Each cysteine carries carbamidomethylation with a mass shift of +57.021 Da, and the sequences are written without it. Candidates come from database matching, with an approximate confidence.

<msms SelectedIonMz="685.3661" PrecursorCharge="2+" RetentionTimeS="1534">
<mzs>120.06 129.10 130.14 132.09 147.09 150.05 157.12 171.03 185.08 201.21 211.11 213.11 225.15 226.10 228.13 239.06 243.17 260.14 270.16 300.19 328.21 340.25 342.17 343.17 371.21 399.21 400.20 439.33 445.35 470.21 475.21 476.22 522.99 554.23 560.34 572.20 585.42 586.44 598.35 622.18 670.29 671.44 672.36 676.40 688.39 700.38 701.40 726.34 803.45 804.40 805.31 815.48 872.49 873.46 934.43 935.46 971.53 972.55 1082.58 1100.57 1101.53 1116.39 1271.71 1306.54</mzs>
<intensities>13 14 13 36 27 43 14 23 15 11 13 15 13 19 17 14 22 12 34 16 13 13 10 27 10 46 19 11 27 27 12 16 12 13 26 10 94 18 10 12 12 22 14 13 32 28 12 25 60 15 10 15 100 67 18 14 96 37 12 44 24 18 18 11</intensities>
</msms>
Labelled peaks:
y1 +K 147.09
y5 585.42
y6 +D 700.38
y7 +D 815.48
y8 +G 872.49
y9 +V 971.53
y10 +E 1100.57
b2 +VG 157.12
b3 +L 270.16
b4 +E 399.21
b7 +VGD 670.29
y2-H2O 228.13
y10-H2O 1082.58
a4 371.21
a2 or y1-H2O 129.10
a5 or y4-H2O 470.21
parent-H2O²⁺ 676.40
y5 13C 586.44
y6 13C 701.40
y8 13C 873.46
y9 13C 972.55
y10 13C 1101.53
Assignment: VGLEVGDDPELVK
Confidence: almost certain, 99%
Next best: none close
Modifications: none
Chemical formula: C60H100N14O22
Backbone bonds with an ion: 8 of 12
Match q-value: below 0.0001
Protein match: Dihydroorotate dehydrogenase (pyrD, A9A3M4)

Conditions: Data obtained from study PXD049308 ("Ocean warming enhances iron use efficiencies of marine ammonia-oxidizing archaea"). This one is from Nitrosopumilus maritimus SCM1. Recorded for this sample: strain: SCM1; material: whole cells; medium: trace metal clean medium with 1 mM ammonia. Proteolysis: trypsin. Data acquired on Orbitrap Fusion. MS2 resolution: low (0.5 m/z tolerance).